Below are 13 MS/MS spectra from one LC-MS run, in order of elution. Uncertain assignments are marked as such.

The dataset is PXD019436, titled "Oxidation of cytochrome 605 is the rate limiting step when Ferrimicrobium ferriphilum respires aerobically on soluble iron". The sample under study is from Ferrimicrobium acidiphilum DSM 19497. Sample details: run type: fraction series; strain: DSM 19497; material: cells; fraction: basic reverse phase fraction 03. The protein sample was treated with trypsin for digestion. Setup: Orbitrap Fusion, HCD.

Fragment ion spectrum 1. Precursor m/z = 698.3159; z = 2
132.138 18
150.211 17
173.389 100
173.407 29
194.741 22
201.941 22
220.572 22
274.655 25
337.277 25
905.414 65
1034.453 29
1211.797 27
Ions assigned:
905.41: y8
1034.45: y9 +E
Best hit: TLM[+15.9949]EPGTDQMTR (tentative)

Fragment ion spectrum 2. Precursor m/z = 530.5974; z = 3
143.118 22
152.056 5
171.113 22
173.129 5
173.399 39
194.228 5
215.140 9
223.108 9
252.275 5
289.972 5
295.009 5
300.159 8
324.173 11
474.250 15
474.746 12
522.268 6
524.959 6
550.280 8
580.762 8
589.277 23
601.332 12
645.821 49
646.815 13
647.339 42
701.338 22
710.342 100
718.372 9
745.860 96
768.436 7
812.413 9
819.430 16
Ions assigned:
474.25: y8(2+)
589.28: y10(2+) +DD
645.82: y11(2+) +L
710.34: y12(2+) +E
745.86: y13(2+) +A
171.11: b2 +VA
300.16: b3 +E
580.76: y10-NH3(2+)
701.34: y12-H2O(2+)
143.12: a2
Best hit: VAELDDSLADTERR (good)
PTMs: none | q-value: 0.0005

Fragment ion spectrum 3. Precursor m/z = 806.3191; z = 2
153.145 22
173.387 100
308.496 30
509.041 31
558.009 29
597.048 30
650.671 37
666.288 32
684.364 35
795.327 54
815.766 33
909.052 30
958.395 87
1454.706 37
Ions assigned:
666.29: y6
795.33: y7 +E
958.40: y8 +Y
Best hit: LDM[+15.9949]DYYESEMSGR (good)
PTMs: oxidation on M3 | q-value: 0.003

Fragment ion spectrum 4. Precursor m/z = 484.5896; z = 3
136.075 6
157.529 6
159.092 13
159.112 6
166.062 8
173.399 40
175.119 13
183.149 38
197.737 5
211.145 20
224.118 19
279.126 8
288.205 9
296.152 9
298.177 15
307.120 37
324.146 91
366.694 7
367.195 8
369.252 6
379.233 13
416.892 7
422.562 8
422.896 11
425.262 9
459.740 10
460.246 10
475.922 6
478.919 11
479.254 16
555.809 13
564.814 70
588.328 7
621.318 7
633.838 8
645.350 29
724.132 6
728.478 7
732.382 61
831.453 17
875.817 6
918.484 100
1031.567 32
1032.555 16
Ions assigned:
175.12: y1 +R
288.21: y2 +I
425.26: y3 +H
588.33: y4 +Y
645.35: y5 +G
732.38: y6 +S
366.69: y6(2+)
831.45: y7 +V
918.48: y8 +S
459.74: y8(2+)
1031.57: y9 +L
564.81: y10(2+) +P
422.56: y11(3+) +H
324.15: b2 +WH
621.32: b5 +PLS
555.81: y10-H2O(2+)
296.15: a2
478.92: precursor-NH3(3+)
183.15: int(PL-CO)
211.15: int(PL)
298.18: int(PLS)
136.08: imm(Y)
159.09: imm(W)
422.90: y11(3+) isotope
460.25: y8(2+) isotope
479.25: precursor-NH3(3+) isotope
Best hit: WHPLSVSGYHIR (firm)
PTMs: none | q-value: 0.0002

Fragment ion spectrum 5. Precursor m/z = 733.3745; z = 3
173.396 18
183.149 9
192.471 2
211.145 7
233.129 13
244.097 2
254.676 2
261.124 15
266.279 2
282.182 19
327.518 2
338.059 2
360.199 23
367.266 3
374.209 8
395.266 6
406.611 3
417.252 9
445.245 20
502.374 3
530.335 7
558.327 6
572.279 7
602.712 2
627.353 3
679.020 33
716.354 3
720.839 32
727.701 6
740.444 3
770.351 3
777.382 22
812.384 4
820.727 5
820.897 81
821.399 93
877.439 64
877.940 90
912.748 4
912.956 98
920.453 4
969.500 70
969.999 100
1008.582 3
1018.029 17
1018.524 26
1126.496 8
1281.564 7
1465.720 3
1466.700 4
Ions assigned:
360.20: y4
572.28: y6 +PD
1126.50: y10
720.84: y13(2+) +GTR
777.38: y14(2+) +L
820.90: y15(2+) +S
877.44: y16(2+) +I
912.96: y17(2+) +A
969.50: y18(2+) +L
1018.03: y19(2+) +P
679.02: y19(3+)
261.12: b2 +YP
374.21: b3 +L
445.25: b4 +A
558.33: b5 +I
812.38: y15-NH3(2+)
627.35: b6-H2O
233.13: a2
417.25: a4
530.34: a5
727.70: precursor-NH3(3+)
183.15: int(PL-CO)
211.15: int(PL)
282.18: int(PLA)
395.27: int(PLAI)
821.40: y15(2+) isotope
877.94: y16(2+) isotope
970.00: y18(2+) isotope
1018.52: y19(2+) isotope
Best hit: YPLAISLGTRPMYYPDGGAR (firm)
PTMs: none | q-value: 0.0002

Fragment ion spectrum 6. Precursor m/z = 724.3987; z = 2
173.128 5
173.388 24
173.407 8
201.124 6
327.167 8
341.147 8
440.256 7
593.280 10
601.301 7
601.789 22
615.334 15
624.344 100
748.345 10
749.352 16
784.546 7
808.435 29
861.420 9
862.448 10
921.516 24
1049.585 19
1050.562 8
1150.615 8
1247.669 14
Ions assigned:
808.44: y7
921.52: y8 +I
1049.59: y9 +Q
1150.62: y10 +T
1247.67: y11 +P
624.34: y11(2+)
201.12: b2 +SL
615.33: y11-H2O(2+)
173.13: a2
327.17: int(PTQ)
Best hit: SLPTQISFLTGQR (good)
PTMs: none | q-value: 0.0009

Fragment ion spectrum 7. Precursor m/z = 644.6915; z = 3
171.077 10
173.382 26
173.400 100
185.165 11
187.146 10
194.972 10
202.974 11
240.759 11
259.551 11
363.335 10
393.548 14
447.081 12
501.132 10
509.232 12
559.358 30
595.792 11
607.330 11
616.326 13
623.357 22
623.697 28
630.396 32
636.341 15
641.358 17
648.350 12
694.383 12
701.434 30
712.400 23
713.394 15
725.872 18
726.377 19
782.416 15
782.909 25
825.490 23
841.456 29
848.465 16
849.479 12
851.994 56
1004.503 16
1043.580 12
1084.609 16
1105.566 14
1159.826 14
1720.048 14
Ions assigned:
559.36: y5
630.40: y6 +A
701.43: y7 +A
848.47: y8 +M[+15.9949]
712.40: b6
825.49: b7 +I
1084.61: b10 +TSA
616.33: b11(2+) +M[+15.9949]
694.38: b6-H2O
623.36: precursor-CH4SO(3+)
623.70: precursor-CH4SO(3+) isotope
Best hit: AIREEIITSAM[+15.9949]AAATLVR (good)
PTMs: oxidation on M11 | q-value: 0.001

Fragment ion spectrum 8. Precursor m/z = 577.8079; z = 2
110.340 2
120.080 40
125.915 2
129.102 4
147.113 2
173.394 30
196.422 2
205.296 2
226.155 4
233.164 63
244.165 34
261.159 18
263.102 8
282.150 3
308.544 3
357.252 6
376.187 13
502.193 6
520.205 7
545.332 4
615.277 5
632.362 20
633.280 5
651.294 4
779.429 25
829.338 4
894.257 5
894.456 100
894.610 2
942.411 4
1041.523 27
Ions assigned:
147.11: y1 +K
244.17: y2 +P
357.25: y3 +L
545.33: y5 +ST
632.36: y6 +S
779.43: y7 +F
894.46: y8 +D
1041.52: y9 +F
261.16: b2 +LF
376.19: b3 +D
129.10: y1-H2O
226.16: y2-H2O
233.16: a2
263.10: int(FD)
120.08: imm(F)
Best hit: LFDFSSTLPK (firm)
PTMs: none | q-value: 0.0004

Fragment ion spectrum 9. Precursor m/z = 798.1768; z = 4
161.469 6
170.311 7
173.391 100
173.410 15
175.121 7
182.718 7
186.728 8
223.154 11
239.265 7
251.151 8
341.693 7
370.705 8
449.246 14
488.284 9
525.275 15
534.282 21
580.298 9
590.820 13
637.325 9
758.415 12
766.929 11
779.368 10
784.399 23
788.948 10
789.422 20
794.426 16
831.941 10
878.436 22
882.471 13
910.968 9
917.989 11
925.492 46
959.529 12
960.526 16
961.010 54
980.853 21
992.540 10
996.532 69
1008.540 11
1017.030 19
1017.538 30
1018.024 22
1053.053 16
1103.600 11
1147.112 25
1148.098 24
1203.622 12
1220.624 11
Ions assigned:
175.12: y1 +R
488.28: y4 +IAE
766.93: y13(2+)
925.49: y16(2+) +STE
961.01: y17(2+) +A
996.53: y18(2+) +A
1103.60: y20(2+) +TL
1147.11: y21(2+) +S
251.15: b2 +HL
637.33: b6
784.40: b7 +F
449.25: b8(2+) +I
758.42: y13-NH3(2+)
534.28: b10-H2O(2+)
590.82: b11-H2O(2+)
223.15: a2
Best hit: HLETVGFISTLAASTEHLVVERPVDIAER (good)
PTMs: none | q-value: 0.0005

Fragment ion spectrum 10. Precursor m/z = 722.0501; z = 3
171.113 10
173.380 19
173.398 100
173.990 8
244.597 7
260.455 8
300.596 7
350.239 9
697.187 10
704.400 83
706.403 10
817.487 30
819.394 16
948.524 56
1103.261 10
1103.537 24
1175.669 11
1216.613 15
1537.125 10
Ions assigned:
704.40: y6
817.49: y7 +I
948.52: y8 +M
1175.67: y10 +NL
171.11: b2 +VA
819.39: b8
1103.54: b11 +VAN
1216.61: b12 +L
Best hit: VAEFGSVEVANLMIPELFAK (good)
PTMs: none | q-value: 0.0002

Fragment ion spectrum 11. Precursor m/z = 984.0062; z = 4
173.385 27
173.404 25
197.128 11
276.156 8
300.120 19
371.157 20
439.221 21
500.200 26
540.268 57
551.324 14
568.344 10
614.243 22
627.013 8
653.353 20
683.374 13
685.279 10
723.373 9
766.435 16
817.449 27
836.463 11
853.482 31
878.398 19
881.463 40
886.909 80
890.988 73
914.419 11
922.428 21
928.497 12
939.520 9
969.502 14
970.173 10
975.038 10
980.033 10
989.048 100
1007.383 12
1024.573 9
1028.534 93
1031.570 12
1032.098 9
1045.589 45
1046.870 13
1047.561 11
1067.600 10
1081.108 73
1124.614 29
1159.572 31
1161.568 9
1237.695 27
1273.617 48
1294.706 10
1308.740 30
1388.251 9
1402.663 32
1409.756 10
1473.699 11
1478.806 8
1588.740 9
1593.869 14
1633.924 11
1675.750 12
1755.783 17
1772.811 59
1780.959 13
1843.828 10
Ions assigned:
276.16: y2 +EK
439.22: y3 +Y
540.27: y4 +T
653.35: y5 +L
766.44: y6 +L
881.46: y7 +D
1028.53: y8 +F
1159.57: y9 +M
1273.62: y10 +N
1402.66: y11 +E
1473.70: y12 +A
1675.75: y14 +SD
1772.81: y15 +P
886.91: y15(2+)
922.43: y16(2+) +A
568.34: b6
683.37: b7 +D
853.48: b9 +GL
1294.71: b13
817.45: b16(2+) +PIE
1780.96: b17 +F
890.99: b17(2+)
939.52: b18(2+) +P
989.05: b19(2+) +V
1045.59: b20(2+) +I
1081.11: b21(2+) +A
1755.78: y15-NH3
878.40: y15-NH3(2+)
551.32: b6-NH3
723.37: b8-NH3
980.03: b19-H2O(2+)
197.13: int(PV)
300.12: int(PSD)
371.16: int(APSD)
500.20: int(PSDAE)
614.24: int(PSDAEN)
Best hit: LGALNVDGLPSTRPIEFPVIAPSDAENMFDLLTYEK (firm)
PTMs: none | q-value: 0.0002

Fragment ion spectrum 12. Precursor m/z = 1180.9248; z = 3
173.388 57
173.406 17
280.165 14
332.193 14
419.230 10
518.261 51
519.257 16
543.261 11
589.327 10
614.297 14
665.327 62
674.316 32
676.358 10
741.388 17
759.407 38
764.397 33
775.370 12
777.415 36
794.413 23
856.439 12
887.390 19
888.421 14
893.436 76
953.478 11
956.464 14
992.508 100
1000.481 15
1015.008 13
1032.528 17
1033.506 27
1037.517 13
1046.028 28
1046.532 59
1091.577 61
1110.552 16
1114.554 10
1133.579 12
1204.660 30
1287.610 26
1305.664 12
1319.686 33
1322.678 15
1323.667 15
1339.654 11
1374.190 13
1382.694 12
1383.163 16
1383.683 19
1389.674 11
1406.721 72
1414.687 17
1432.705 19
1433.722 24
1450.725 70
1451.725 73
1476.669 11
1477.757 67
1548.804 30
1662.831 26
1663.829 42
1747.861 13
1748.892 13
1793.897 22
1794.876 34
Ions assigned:
332.19: y3 +QGK
518.26: y5 +GE
665.33: y6 +F
764.40: y7 +V
893.44: y8 +E
992.51: y9 +V
1091.58: y10 +V
1204.66: y11 +L
1319.69: y12 +D
1406.72: y13 +S
1477.76: y14 +A
1548.80: y15 +A
1662.83: y16 +N
1793.90: y17 +M
1046.03: y20(2+) +PTV
1382.69: y26(2+)
1663.83: y32(2+)
419.23: b4
777.42: b8
1322.68: b13
1450.73: b14 +Q
1037.52: y20-NH3(2+)
759.41: b8-H2O
1432.71: b14-H2O
543.26: int(PTVMN)
614.30: int(PTVMNA)
674.32: int(PEFTAQ)
1046.53: y20(2+) isotope
1451.73: b14 isotope
Best hit: LTGFVASTPEFTAQPTVMNAASDLVVEVFGEQGK (firm)
PTMs: none | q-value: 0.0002

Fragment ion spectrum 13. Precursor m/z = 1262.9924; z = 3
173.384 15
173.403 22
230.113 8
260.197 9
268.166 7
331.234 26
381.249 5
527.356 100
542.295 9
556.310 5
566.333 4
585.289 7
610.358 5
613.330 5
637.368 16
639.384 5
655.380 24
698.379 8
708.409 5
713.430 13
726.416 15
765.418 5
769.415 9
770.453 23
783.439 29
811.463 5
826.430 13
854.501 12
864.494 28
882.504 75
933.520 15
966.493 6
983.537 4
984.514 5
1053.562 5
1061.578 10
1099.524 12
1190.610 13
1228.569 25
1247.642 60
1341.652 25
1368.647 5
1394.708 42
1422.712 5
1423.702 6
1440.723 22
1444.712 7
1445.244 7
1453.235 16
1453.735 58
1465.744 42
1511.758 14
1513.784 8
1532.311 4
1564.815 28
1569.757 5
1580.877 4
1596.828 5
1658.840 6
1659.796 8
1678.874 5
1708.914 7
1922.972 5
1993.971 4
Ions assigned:
260.20: y2 +IK
331.23: y3 +A
527.36: y5 +PV
713.43: y6 +W
770.45: y7 +G
933.52: y8 +Y
1061.58: y9 +Q
1190.61: y10 +E
1247.64: y11 +G
1394.71: y12 +F
1465.74: y13 +A
1564.82: y14 +V
1453.24: y27(2+)
556.31: b7
655.38: b8 +V
726.42: b9 +A
783.44: b10 +G
882.50: b11 +V
1444.71: y27-NH3(2+)
637.37: b8-H2O
708.41: b9-H2O
765.42: b10-H2O
864.49: b11-H2O
268.17: int(PVA)
381.25: int(PVAI)
585.29: int(PGTTEV)
Best hit: IAATAAGVAGVPGTTEVLQSADEIVAFGEQYGWPVAIK (good)
PTMs: none | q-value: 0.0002